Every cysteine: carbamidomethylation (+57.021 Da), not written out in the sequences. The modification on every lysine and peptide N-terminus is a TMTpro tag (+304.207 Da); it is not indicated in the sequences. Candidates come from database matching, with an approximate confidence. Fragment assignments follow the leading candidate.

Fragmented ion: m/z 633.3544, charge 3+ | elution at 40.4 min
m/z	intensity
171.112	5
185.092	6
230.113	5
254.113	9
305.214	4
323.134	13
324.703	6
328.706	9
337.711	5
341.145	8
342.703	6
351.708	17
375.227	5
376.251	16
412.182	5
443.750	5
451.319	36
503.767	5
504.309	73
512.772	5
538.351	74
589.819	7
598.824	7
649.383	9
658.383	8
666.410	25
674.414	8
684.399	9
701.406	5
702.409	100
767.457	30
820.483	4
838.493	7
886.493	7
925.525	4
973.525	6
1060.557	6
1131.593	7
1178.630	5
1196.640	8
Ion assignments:
185.092	internal PS
230.113	internal TQ
305.214	tag ion
324.703	y3-H2O++
375.227	y4-H2O++
376.251	b1+
451.319	y1+
504.309	b2+
538.351	y2+
589.819	y9-H2O++
598.824	y9++
649.383	y3-NH3+
666.410	y3+
674.414	a4+
684.399	b4-H2O+
702.409	b4+
767.457	y4+
820.483	y5-H2O+
838.493	y5+
886.493	b6+
925.525	y6+
973.525	b7+
1060.557	b8+
1131.593	b9+
1178.630	y9-H2O+
1196.640	y9+
Match: AQPTPSSSATQSK
Posterior probability: 99%
Formula: C68[13C]14H138N18[15N]4O28; Explained intensity: 82%; Bonds covered: 10 of 12; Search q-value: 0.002; Organism: Homo sapiens; Residues the ladder does not order: P3-T4, P5-S6

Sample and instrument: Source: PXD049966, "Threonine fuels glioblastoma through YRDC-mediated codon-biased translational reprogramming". Species of origin: Homo sapiens. The sample: strain: GSC456; material: glioblastoma stem cells; health: glioblastoma; fraction: 04. Proteolysis: trypsin. Fragment spectra were generated by HCD and measured on Orbitrap Fusion Lumos.